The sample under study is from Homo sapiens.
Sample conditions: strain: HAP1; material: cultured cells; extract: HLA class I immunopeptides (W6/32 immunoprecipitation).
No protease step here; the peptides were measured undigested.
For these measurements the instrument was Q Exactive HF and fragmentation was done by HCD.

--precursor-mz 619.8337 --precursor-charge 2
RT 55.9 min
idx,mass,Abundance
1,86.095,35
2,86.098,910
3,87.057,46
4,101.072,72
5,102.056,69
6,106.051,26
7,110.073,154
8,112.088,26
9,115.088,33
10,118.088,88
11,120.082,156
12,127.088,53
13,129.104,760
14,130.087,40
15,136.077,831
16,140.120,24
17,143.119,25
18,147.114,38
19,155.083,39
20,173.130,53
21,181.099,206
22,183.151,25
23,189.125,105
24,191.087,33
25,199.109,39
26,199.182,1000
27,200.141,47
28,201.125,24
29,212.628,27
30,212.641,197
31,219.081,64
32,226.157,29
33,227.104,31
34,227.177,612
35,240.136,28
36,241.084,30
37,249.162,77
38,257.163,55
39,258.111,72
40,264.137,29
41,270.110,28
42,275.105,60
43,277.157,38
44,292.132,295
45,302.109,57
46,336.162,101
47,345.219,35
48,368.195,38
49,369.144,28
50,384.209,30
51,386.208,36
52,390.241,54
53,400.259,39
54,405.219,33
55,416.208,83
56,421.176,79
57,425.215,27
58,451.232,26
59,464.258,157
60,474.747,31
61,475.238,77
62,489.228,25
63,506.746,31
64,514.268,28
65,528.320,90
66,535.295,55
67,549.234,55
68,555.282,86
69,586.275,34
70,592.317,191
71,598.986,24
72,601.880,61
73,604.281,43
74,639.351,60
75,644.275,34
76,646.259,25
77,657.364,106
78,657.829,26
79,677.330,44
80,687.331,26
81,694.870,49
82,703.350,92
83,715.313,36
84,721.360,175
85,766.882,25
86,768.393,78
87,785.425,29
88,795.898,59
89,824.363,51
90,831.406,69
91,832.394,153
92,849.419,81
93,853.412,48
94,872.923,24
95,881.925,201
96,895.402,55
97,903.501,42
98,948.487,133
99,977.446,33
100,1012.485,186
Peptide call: LLYQEGAKM(ox)AV 0.99
Modifications: oxidation on M9 | Elemental formula: C55H91N13O17S | Mass error: +12.3 ppm | Explained intensity: 63% | Backbone bonds with an ion: 9 of 10 | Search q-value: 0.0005 | From protein: Junction plakoglobin (JUP, P14923) | Protein positions: 254-264 | Protein's organism: Homo sapiens | Order not shown by the fragments: none
Ions assigned: 86.10 immonium L/I, 101.07 immonium Q, 102.06 immonium E, 118.09 y_1+, 136.08 immonium Y, 189.13 y_2+, 191.09 internal M(ox)A-CO, 199.18 a_2+, 200.14 internal AK, 219.08 internal M(ox)A, 227.18 b_2+, 249.16 internal LY-CO, 257.16 internal GAK, 258.11 internal QE, 264.14 internal YQ-CO, 277.16 internal LY, 292.13 internal YQ, 336.16 y_3+, 386.21 internal EGAK, 390.24 b_3+, 400.26 y_4-CH4SO+, 405.22 internal LYQ, 416.21 y_8-H2O++, 421.18 internal YQE, 425.22 y_8++, 464.26 y_4+, 474.75 y_9-CH4SO++, 506.75 y_9++, 528.32 y_6-CH4SO+, 535.30 y_5+, 592.32 y_6+, 657.36 y_7-CH4SO+, 703.35 y_7-H2O+, 721.36 y_7+, 785.43 y_8-CH4SO+, 831.41 y_8-H2O+, 832.39 y_8-NH3+, 849.42 y_8+, 903.50 b_8+, 948.49 y_9-CH4SO+, 1012.49 y_9+